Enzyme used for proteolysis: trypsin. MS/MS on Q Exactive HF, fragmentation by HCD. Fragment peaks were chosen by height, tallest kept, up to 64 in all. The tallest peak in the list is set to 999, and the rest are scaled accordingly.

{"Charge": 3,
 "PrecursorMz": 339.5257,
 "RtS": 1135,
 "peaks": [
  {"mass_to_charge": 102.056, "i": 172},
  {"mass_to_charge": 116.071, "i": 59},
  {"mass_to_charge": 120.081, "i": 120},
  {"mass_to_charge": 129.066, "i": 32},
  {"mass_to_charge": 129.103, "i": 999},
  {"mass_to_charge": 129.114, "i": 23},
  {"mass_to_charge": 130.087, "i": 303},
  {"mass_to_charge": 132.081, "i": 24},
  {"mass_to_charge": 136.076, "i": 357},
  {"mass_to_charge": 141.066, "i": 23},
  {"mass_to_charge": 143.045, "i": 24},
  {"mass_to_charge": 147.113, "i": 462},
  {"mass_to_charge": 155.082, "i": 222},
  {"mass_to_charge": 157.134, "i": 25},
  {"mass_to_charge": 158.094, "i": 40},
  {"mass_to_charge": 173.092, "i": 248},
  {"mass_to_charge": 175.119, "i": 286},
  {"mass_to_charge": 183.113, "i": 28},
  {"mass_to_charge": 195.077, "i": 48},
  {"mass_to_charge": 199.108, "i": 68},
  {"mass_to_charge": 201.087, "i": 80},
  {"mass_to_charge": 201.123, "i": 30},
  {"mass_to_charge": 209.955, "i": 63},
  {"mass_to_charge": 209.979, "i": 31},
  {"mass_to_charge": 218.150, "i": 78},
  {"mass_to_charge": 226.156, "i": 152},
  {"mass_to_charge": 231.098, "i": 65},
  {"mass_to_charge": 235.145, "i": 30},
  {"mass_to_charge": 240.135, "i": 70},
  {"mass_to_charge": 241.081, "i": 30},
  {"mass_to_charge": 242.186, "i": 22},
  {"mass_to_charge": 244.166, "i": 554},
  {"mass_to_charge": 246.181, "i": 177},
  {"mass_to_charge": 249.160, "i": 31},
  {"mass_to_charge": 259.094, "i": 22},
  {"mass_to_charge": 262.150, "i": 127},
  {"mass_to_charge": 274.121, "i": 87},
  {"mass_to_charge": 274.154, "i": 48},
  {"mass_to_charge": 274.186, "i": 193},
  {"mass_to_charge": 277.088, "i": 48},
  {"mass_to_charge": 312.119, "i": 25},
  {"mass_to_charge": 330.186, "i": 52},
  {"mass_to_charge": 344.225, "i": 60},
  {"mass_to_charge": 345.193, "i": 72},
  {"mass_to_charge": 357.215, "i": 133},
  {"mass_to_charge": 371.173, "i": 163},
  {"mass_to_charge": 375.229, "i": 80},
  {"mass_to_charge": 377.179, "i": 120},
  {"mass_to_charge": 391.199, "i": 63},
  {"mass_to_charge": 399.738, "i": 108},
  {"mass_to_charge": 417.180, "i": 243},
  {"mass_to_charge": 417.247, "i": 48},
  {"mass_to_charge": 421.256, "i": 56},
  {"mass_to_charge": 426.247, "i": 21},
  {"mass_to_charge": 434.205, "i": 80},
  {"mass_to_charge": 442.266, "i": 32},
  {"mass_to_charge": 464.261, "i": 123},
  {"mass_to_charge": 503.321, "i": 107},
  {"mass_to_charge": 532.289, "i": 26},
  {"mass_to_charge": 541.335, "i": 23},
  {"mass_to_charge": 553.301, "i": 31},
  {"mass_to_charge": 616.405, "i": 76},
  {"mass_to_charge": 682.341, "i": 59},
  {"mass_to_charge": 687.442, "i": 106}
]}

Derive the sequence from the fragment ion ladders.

Precursor: m/z 339.5257; charge: 3+; neutral mass: 1015.555 Da.

y series read C-terminus first; origin at water plus a proton (19.018):
y1 147.113: +128.095 = K
y2 246.181: +99.068 = V
y3 375.229: +129.048 = E
y4 503.321: +128.092 = K
y5 616.405: +113.084 = L/I
y6 687.442: +71.037 = A
From: last y ion; to: whole peptide (MH+); difference: 329.12 = a stretch of undetermined residues

These singly charged ions give only part of the sequence: <329.12>ALKEVK. Each L may be isoleucine.

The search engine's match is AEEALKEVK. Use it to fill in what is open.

The gap of 329.12 is AEE, calculated 329.122.
Whole peptide: calculated 1015.555 Da, measured 1015.555.

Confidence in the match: very high, 99%
Marked peaks: 147.113 (y1) | 246.181 (y2) | 375.229 (y3) | 503.321 (y4) | 616.405 (y5) | 687.442 (y6) | 344.225 (y6 2+) | 201.087 (b2) | 129.103 (y1-H2O) | 130.087 (y1-NH3) | 357.215 (y3-H2O) | 399.738 (y7-H2O 2+) | 464.261 (y8-H2O 2+) | 312.119 (b3-H2O) | 173.092 (a2) | 442.266 (int. EALK) | 102.056 (imm. E)